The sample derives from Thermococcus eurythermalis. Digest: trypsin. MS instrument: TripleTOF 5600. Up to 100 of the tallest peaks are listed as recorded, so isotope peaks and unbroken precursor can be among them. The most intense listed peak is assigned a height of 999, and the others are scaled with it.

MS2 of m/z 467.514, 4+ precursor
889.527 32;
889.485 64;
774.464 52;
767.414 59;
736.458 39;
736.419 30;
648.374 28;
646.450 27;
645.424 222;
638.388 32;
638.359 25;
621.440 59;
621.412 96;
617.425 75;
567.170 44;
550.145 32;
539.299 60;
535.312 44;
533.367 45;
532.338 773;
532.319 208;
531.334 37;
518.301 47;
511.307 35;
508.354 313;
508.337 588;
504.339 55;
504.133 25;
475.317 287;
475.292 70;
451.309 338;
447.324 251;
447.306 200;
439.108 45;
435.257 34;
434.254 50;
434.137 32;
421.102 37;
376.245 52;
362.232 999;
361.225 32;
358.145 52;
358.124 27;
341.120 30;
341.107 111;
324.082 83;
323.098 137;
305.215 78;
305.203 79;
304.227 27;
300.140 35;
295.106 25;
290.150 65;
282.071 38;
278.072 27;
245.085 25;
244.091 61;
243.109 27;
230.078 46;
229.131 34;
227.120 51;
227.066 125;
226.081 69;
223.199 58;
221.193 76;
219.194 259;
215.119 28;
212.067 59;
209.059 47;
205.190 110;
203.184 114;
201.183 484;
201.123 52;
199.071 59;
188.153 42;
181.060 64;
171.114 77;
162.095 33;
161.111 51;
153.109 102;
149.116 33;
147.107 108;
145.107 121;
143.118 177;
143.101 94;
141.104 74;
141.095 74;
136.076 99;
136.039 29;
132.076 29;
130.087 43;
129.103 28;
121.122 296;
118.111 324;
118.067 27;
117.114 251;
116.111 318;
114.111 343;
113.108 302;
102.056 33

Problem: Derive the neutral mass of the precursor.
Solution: 1866.027 Da, obtained as 4 × (m/z − 1.00728).

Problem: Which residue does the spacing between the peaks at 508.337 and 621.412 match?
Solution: The gap amounts to 113.075; the matching residue is leucine or isoleucine (L/I) at residue mass 113.084.

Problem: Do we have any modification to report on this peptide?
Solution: Yes (an iTRAQ 8-plex tag on the N-terminus and an iTRAQ 8-plex tag on K12).

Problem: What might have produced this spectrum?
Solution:
#1 (+304.21)-GLGIEDNQDIGK(+304.21), almost certain

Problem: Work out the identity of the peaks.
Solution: b1 (362.23); b3 (532.34); y2 (508.34); reporter (114.11); y1 (451.31); reporter (118.11); reporter (116.11); reporter (113.11); reporter (121.12); b2 (475.32); a2 (447.32); reporter (117.11); b4 (645.42); y3 (621.41); cleaved tag (305.22); a4 (617.43); b6 (889.49); a3 (504.34); b5 (774.46); y4 (736.46); immonium E (102.06)